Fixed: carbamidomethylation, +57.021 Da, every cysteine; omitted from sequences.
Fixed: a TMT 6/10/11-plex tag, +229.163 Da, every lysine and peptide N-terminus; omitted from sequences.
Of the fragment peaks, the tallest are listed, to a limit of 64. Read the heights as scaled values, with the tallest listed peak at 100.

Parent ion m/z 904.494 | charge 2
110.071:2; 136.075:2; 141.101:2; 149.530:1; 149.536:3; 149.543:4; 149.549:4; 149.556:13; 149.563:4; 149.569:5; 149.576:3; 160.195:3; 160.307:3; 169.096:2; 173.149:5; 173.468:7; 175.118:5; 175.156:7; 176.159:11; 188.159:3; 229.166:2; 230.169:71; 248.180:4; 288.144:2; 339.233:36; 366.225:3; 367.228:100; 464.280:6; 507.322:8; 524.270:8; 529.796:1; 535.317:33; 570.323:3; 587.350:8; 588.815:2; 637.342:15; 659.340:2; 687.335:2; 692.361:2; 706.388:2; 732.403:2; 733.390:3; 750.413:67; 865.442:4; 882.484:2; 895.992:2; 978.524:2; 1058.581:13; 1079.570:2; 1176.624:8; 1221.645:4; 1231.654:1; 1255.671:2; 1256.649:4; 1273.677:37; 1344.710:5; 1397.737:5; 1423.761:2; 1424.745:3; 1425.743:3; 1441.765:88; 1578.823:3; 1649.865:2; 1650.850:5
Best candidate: HPAPPTIDYPLTTR
Conf.: firm
Also possible: -
Cleavages seen: 10 of 13 | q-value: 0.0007 | Protein: Uncharacterized protein (CTHT_0013550, G0S1G8) | Residues: 14-27 | Measured neutral mass: 1806.973 Da
Ions assigned:
- 175.118: y1
- 587.350: y5
- 750.413: y6
- 865.442: y7
- 978.524: y8
- 1079.570: y9
- 1176.624: y10
- 588.815: y10^2
- 1273.677: y11
- 637.342: y11^2
- 1344.710: y12
- 1441.765: y13
- 367.228: b1
- 464.280: b2
- 535.317: b3
- 1058.581: b8
- 529.796: b8^2
- 1221.645: b9
- 570.323: y5-NH3
- 732.403: y6-H2O
- 733.390: y6-NH3
- 1255.671: y11-H2O
- 1256.649: y11-NH3
- 1423.761: y13-H2O
- 1424.745: y13-NH3
- 339.233: a1
- 507.322: a3
- 141.101: int PA-CO
- 169.096: int PA
- 524.270: int PPTID
- 687.335: int PPTIDY
- 110.071: immonium H
- 136.075: immonium Y
- 230.169: cleaved tag
- 1425.743: y13-NH3 iso1

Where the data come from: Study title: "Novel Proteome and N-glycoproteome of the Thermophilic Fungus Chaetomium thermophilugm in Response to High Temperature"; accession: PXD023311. This sample is of Thermochaetoides thermophila origin. Proteolytic enzyme: trypsin. Fragmentation by HCD; spectra measured on Q Exactive Plus.